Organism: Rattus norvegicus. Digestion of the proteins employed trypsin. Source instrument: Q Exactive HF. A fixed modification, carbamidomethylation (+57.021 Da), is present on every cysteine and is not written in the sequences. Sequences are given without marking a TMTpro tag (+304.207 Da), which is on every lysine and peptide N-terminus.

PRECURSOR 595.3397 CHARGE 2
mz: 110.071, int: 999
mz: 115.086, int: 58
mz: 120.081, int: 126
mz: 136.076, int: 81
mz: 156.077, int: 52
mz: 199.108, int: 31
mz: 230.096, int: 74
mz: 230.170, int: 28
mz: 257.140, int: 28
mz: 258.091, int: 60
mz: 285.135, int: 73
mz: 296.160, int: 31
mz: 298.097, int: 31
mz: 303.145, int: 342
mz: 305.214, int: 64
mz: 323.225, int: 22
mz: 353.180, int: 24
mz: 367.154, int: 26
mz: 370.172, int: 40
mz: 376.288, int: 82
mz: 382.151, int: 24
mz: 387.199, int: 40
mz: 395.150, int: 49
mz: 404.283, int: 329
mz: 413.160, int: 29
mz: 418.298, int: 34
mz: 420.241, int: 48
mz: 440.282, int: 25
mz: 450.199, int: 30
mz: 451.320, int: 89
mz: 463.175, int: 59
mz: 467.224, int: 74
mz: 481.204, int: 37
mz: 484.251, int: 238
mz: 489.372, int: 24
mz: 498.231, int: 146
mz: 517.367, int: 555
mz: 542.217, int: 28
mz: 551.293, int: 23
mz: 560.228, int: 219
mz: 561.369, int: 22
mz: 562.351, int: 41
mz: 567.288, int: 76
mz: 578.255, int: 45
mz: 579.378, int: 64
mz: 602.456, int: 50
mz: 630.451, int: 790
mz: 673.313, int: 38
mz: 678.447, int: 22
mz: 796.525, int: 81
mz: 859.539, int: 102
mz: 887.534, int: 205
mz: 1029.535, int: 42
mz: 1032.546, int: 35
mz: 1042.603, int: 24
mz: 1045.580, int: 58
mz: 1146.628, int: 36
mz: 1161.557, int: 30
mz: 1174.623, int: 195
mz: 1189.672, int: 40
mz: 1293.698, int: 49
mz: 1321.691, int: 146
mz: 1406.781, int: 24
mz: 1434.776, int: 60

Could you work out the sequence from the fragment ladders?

The precursor appears at m/z 595.3397 with charge 2+; its neutral mass is 1188.665 Da.

y series from the C-terminal end, starting value H2O + H+ (19.018):
y2 303.145: +284.127 = a gap, perhaps F + H
y3 463.175: +160.030 = C(+57.02)
y4 560.228: +97.053 = P
y5 673.313: +113.085 = L/I
Step from the last y ion to MH+: 516.36 = a gap, perhaps L/I + V, after taking off the terminal +304.21

b ladder, starting at 1.007 for a proton, read from the N-terminus:
b1 404.283: +403.276 = V with the terminal +304.21
b2 517.367: +113.084 = L/I
b3 630.451: +113.084 = L/I
b5 887.534: +257.083 = a gap, perhaps C(+57.02) + P, or E + Q
The whole peptide (MH+ - H2O) lies 284.13 above the last b ion, matching a gap, perhaps F + H

These singly charged ions give only part of the sequence: VLLPC<gap 284.127>. L stands for leucine or isoleucine, which have the same mass.

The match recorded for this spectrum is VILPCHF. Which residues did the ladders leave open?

284.127: HF, 284.127 by calculation
Calculated mass 1188.665 Da; observed 1188.665 Da.

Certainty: 0.95
Fragment annotation: 110.07 (imm. H), 120.08 (imm. F), 230.10 (internal-PC-CO), 258.09 (internal-PC), 285.14 (y2-H2O), 298.10 (internal-CH), 303.15 (y2), 305.21 (intact tag), 376.29 (a1), 395.15 (internal-PCH), 404.28 (b1), 463.18 (y3), 489.37 (a2), 517.37 (b2), 542.22 (y4-H2O), 560.23 (y4), 602.46 (a3), 630.45 (b3), 673.31 (y5), 859.54 (a5), 887.53 (b5), 1189.67 (precursor)